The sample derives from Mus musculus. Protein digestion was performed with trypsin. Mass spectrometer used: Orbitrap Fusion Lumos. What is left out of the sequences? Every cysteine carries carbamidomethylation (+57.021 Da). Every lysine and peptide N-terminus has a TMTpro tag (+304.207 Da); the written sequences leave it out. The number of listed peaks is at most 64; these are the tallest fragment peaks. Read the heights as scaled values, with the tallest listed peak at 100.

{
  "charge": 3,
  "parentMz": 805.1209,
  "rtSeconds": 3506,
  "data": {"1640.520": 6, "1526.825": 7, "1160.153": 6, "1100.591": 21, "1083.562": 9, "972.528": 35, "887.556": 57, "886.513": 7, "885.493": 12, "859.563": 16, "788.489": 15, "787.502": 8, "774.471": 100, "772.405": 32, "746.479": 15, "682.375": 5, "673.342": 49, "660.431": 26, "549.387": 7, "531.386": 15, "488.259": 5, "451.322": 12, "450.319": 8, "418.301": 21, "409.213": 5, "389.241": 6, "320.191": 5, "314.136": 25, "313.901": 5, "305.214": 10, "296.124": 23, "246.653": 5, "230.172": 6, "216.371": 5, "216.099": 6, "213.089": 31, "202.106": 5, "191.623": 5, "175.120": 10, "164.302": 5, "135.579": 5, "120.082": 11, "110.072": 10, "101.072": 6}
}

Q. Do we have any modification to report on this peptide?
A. No.

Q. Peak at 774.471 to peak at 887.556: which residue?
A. A difference of 113.085 is observed; it matches leucine or isoleucine (L/I), residue mass 113.084.

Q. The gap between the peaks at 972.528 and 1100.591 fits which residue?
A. The spacing of 128.063 matches glutamine (Q), whose residue mass is 128.059.

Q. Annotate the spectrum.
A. y(1) +R = 175.120 | y(4) +QNA = 488.259 | y(6) +GQ = 673.342 | y(7) +V = 772.405 | y(8) +L = 885.493 | y(9) +S = 972.528 | y(10) +Q = 1100.591 | b(1) +L = 418.301 | b(2) +L = 531.386 | b(3) +E = 660.431 | b(4) +N = 774.471 | b(5) +I = 887.556 | y(10)-NH3 = 1083.562 | a(4) = 746.479 | a(5) = 859.563 | int PD = 213.089 | int QS = 216.099 | int PDT-H2O = 296.124 | int PDT = 314.136 | imm Q = 101.072 | cleaved tag = 305.214

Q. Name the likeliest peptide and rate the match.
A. LLENIPDTLQSLVGQQNAR
Posterior probability: 99%

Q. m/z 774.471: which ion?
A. m/z 774.471 is labelled b(4), which refers to the first 4 residues (LLEN), charge 1+.

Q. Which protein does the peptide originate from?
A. Sorting nexin-25 (Snx25, Q3ZT31), residues 775 to 793.